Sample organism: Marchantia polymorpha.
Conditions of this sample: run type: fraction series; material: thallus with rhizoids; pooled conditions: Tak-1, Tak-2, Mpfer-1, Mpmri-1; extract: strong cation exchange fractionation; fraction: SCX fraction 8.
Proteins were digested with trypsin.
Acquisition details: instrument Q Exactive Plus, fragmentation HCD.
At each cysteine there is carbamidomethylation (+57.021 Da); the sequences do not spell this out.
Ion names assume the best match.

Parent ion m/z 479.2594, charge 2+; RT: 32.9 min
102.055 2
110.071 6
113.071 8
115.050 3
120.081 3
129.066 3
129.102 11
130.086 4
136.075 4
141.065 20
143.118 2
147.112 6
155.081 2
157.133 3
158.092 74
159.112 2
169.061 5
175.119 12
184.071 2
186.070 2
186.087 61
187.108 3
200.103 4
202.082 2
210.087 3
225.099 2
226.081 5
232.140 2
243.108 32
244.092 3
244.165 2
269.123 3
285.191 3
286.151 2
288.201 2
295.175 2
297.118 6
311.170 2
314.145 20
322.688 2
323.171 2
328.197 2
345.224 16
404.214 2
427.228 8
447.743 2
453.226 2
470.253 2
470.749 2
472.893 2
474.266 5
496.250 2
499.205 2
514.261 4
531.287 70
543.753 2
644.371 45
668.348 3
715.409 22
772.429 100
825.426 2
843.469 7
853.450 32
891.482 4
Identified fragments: 175.119 is y1 +R | 288.201 is y2 +I | 345.224 is y3 +G | 474.266 is y4 +E | 531.287 is y5 +G | 644.371 is y6 +I | 322.688 is y6²⁺ | 715.409 is y7 +A | 772.429 is y8 +G | 843.469 is y9 +A | 186.087 is b2 +NA | 243.108 is b3 +G | 314.145 is b4 +A | 427.228 is b5 +I | 328.197 is y3-NH3 | 514.261 is y5-NH3 | 169.061 is b2-NH3 | 225.099 is b3-H2O | 226.081 is b3-NH3 | 297.118 is b4-NH3 | 158.092 is a2 | 286.151 is a4 | 470.253 is precursor-H2O²⁺ | 470.749 is precursor-NH3²⁺ | 129.066 is int. AG | 200.103 is int. AGA | 244.092 is int. GEG | 102.055 is Imm-E
Proposed peptide: NAGAIGEGIR, probability 0.99
Mods: none
Elemental formula: C39H68N14O14
Explained intensity: 77%
From protein: Uncharacterized protein (AXG93_2278s1080, A0A176WG27)
Protein positions: 185-194